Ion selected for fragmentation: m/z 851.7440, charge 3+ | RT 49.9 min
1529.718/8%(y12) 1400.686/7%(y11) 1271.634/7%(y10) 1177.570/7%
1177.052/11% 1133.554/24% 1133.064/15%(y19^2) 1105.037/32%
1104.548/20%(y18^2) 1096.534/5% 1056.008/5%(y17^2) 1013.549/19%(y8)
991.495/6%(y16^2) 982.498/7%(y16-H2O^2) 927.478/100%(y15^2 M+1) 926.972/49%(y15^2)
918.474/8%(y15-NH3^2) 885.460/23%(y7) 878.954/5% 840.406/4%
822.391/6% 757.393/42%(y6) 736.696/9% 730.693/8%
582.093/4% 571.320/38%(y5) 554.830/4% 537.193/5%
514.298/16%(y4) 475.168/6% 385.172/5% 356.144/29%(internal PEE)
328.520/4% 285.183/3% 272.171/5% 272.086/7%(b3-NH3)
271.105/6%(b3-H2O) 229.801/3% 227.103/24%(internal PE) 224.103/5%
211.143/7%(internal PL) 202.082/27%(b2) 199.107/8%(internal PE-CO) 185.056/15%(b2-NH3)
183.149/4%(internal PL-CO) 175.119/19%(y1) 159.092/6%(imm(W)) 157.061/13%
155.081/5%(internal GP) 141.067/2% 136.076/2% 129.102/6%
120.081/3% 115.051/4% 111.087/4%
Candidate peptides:
#1 SNSGPEEPLLEEEEKQWGPLER	0.99
Molecular formula: C110H169N29O41 | Calculated monoisotopic mass: 2552.2031 Da | Precursor mass error: +2.8 ppm | Intensity explained: 74% | Cleavages seen: 15 of 21 | From protein: Reticulon-2 (RTN2, O75298) | Protein's organism: Homo sapiens | Observed mass: 2552.210 Da | Residues the ladder does not order: S1-N2, P8-L10, P19-E21

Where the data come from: The sample analysed here came from Homo sapiens. Fragmentation was done with HCD.